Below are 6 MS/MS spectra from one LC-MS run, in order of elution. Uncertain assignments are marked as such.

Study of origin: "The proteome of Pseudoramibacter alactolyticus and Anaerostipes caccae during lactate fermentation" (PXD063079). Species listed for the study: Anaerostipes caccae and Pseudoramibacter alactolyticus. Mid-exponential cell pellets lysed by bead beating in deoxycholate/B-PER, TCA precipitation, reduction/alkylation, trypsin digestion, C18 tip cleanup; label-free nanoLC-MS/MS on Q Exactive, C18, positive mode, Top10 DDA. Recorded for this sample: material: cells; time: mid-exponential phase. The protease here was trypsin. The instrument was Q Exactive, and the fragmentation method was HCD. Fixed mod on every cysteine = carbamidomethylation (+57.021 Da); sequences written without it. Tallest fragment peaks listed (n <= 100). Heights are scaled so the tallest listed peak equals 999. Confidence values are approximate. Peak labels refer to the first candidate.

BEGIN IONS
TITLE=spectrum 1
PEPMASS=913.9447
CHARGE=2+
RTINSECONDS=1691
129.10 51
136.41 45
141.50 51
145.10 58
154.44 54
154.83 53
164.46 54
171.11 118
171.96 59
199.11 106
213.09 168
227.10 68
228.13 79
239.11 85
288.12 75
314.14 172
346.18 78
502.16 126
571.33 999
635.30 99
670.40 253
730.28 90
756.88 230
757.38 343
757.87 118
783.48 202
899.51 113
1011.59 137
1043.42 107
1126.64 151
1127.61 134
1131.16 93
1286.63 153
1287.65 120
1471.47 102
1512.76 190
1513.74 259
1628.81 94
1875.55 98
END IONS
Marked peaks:
571.33: y(5)
670.40: y(6)
783.48: y(7)
1011.59: y(9)
1126.64: y(10)
1286.63: y(11)
1512.76: y(13)
756.88: y(13)++
199.11: b(2)
314.14: b(3)
1043.42: b(9)
635.30: y(11)-NH3++
171.11: a(2)
213.09: internal PD
227.10: internal PE
502.16: internal DPEC
757.38: y(13)++ isotope
Match: TPDPECDLDIVPNKGR isolated at M+1
How sure: confident
Competing matches: none close
Elemental formula: C76H124N22O28S
Share of listed intensity explained: 65%
Source protein: 3-oxoacyl-[acyl-carrier-protein] synthase 2 (fabF, E6MHX3)
Precursor neutral mass: 1825.875 Da (M+1 peak)

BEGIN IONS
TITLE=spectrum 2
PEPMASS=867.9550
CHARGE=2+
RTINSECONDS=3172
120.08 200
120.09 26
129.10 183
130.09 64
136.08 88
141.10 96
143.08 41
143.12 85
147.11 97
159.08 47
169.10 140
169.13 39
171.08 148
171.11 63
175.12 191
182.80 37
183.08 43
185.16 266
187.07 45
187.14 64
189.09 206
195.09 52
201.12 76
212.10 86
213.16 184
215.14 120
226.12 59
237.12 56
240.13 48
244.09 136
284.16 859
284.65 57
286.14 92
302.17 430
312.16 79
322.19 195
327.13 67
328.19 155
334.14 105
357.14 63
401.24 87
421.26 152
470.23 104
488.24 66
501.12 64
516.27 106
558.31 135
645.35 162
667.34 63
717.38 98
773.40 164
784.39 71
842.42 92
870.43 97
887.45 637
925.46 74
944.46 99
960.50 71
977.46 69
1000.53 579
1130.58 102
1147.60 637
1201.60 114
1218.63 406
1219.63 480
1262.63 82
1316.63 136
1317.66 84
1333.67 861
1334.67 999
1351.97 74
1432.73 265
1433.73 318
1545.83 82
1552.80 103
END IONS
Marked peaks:
175.12: y(1)
322.19: y(2)
421.26: y(3)
558.31: y(4)
645.35: y(5)
773.40: y(6)
887.45: y(7)
1000.53: y(8)
1147.60: y(9)
1218.63: y(10)
1333.67: y(11)
667.34: y(11)++
1432.73: y(12)
1545.83: y(13)
189.09: b(2)
302.17: b(3)
401.24: b(4)
516.27: b(5)
870.43: y(7)-NH3
1130.58: y(9)-NH3
1201.60: y(10)-NH3
1316.63: y(11)-NH3
171.08: b(2)-H2O
284.16: b(3)-H2O
159.08: internal DA-CO
185.16: internal LV-CO
187.07: internal DA
187.14: internal TL-CO
213.16: internal LV
215.14: internal TL
286.14: internal VDA
328.19: internal LVD
334.14: internal DAF
120.08: imm(F)
1219.63: y(10) isotope
1334.67: y(11) isotope
1433.73: y(12) isotope
Match: STLVDAFLNQSHVFR isolated at M+1
How sure: confident
Competing matches: none close
Elemental formula: C78H120N22O23
Share of listed intensity explained: 77%
Source protein: Large ribosomal subunit assembly factor BipA (typA, E6MHI5)
Precursor neutral mass: 1733.895 Da (M+1 peak)

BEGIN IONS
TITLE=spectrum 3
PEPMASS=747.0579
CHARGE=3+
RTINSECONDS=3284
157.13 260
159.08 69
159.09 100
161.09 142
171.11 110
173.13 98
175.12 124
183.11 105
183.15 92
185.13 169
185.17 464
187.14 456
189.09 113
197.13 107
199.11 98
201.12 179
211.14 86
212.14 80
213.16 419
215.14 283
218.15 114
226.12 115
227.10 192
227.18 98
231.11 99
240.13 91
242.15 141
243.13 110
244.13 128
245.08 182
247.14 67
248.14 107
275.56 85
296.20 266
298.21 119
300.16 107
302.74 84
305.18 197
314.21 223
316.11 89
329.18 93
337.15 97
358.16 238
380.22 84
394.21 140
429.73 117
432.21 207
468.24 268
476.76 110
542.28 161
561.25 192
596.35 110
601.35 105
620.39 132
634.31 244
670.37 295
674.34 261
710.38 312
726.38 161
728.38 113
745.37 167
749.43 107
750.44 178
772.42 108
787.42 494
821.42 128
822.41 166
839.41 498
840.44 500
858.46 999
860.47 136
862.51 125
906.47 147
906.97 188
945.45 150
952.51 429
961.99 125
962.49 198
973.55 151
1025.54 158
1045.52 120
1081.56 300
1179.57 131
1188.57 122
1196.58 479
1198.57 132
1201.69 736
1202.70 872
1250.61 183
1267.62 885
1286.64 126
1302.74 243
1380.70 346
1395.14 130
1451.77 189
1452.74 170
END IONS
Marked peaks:
218.15: y(2)
305.18: y(3)
468.24: y(4)
596.35: y(5)
710.38: y(6)
952.51: y(8)
476.76: y(8)++
1081.56: y(9)
1196.58: y(10)
1267.62: y(11)
634.31: y(11)++
1380.70: y(12)
726.38: y(13)++
1025.54: y(18)++
189.09: b(2)
432.21: b(4)
561.25: b(5)
674.34: b(6)
787.42: b(7)
394.21: b(7)++
858.46: b(8)
429.73: b(8)++
1286.64: b(12)
201.12: y(2)-NH3
821.42: y(7)-H2O
822.41: y(7)-NH3
1179.57: y(10)-NH3
1250.61: y(11)-NH3
300.16: b(3)-NH3
840.44: b(8)-H2O
161.09: a(2)
157.13: internal LA-CO
159.08: internal SA
185.13: internal LA
215.14: internal EL-CO
227.18: internal LL
243.13: internal EL
244.13: internal KD
245.08: internal DE
298.21: internal LLA
316.11: internal ADE
358.16: internal DEL
Match: STKDELLAIADELENKYSAK isolated at M+1
How sure: confident
Competing matches: none close
Elemental formula: C97H160N24O36
Share of listed intensity explained: 50%
Source protein: Dehydratase small subunit (HMP0721_1965, E6MIY0)
Precursor neutral mass: 2238.152 Da (M+1 peak)

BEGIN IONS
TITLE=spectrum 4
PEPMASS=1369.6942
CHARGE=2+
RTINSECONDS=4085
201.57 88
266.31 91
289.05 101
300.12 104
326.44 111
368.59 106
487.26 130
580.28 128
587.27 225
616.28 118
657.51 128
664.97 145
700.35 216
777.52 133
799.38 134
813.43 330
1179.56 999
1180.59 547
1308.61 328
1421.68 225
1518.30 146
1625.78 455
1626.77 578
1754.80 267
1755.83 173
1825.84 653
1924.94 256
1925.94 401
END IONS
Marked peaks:
580.28: y(6)
1179.56: y(11)
1308.61: y(12)
1421.68: y(13)
1625.78: y(15)
1754.80: y(16)
1825.84: y(17)
1924.94: y(18)
587.27: b(6)
700.35: b(7)
813.43: b(8)
1626.77: y(15) isotope
1925.94: y(18) isotope
Match: VAAETDLLVAEGFIEPHFFAGFSGGR isolated at M+1
How sure: probable
Competing matches: none close
Elemental formula: C127H185N31O37
Share of listed intensity explained: 69%
Source protein: Uncharacterized protein (HMP0721_1535, E6MHQ0)
Precursor neutral mass: 2737.374 Da (M+1 peak)

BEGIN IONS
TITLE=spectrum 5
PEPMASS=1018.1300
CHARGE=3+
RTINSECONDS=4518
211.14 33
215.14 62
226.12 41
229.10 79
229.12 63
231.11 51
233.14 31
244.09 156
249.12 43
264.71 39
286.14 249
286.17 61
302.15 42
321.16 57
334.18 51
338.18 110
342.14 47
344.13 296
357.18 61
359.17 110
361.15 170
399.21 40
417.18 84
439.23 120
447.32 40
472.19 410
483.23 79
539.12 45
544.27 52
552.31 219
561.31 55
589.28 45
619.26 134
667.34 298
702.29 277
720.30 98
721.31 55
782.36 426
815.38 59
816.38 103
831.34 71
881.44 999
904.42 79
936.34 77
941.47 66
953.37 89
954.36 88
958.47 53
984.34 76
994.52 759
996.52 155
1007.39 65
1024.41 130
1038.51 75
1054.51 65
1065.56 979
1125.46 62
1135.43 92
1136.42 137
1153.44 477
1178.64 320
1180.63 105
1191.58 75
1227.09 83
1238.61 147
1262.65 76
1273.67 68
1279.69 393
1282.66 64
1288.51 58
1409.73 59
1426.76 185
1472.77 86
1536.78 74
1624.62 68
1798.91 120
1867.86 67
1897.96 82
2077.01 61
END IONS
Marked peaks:
338.18: y(2)
439.23: y(3)
552.31: y(4)
667.34: y(5)
782.36: y(6)
881.44: y(7)
994.52: y(8)
1065.56: y(9)
1178.64: y(10)
1279.69: y(11)
1426.76: y(12)
1897.96: y(16)
334.18: b(3)
953.37: b(8)
1024.41: b(9)
1153.44: b(10)
1624.62: b(14)
321.16: y(2)-NH3
1262.65: y(11)-NH3
1409.73: y(12)-NH3
936.34: b(8)-NH3
1007.39: b(9)-NH3
1135.43: b(10)-H2O
1136.42: b(10)-NH3
215.14: internal TL
229.10: internal PM
229.12: internal DL
231.11: internal FT-H2O
244.09: internal NE
249.12: internal FT
344.13: internal PMD
472.19: internal PMDQ
619.26: internal PMDQF
720.30: internal PMDQFT
Match: AVYDNM[+15.9949]NEAEPMDQFTLAIVDDLTYR isolated at M+2
How sure: confident
Competing matches: none close
Elemental formula: C132H200N32O47S2
Share of listed intensity explained: 68%
Source protein: Pyruvate:ferredoxin oxidoreductase (nifJ, E6MEU9)
Precursor neutral mass: 3051.368 Da (M+2 peak)

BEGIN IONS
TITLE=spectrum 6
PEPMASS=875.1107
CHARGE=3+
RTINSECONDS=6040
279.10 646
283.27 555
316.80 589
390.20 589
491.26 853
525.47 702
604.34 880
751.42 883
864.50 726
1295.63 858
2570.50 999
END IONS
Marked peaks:
390.20: y(3)
491.26: y(4)
604.34: y(5)
751.42: y(6)
864.50: y(7)
279.10: internal YD
Match: QPEGAQVIYDLLEDADIFLTNTR isolated at M+2
How sure: possible
Competing matches: none close
Precursor neutral mass: 2622.310 Da (M+2 peak)